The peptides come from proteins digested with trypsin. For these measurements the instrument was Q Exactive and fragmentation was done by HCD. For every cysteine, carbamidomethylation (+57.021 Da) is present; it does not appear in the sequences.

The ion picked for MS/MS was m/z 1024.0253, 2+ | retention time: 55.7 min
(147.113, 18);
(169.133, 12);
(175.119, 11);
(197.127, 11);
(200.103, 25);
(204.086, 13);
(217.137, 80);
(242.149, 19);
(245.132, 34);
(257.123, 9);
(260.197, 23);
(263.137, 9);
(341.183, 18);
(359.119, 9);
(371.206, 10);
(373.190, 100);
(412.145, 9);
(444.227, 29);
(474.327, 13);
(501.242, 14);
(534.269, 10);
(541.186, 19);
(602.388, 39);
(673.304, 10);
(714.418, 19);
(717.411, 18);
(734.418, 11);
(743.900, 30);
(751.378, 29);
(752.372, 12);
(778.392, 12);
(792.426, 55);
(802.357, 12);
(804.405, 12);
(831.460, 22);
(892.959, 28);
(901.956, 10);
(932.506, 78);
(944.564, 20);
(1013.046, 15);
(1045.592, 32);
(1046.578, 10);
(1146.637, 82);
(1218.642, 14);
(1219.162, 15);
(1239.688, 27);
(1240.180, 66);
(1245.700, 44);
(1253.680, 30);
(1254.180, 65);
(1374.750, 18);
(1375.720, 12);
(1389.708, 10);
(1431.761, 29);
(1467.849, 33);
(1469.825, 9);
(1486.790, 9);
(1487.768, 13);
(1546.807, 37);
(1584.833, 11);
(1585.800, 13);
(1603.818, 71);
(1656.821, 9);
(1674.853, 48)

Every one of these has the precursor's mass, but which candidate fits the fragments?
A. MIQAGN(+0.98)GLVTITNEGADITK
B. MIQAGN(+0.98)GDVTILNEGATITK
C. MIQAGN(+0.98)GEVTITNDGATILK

C; MIQAGN(+0.98)GEVTITNDGATILK.

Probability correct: 98%
Marked peaks: b3 = 373.190, y11 = 1146.637, a2 = 217.137, y9 = 932.506, y16 = 1603.818, y17 = 1674.853, y12 = 1245.700, y6 = 602.388, y15 = 1546.807, b2 = 245.132, y10 = 1045.592, y14 = 1431.761, b4 = 444.227, y18-H2O^2 = 892.959, int. QA = 200.103, y2 = 260.197, y8 = 831.460, int. IQ = 242.149, y13 = 1374.750, y7 = 717.411, y1 = 147.113, b5 = 501.242, y16-H2O = 1585.800, y4 = 474.327, y18^2 = 901.956, b7 = 673.304, int. QAG = 257.123, int. GN(+0.98)GE = 359.119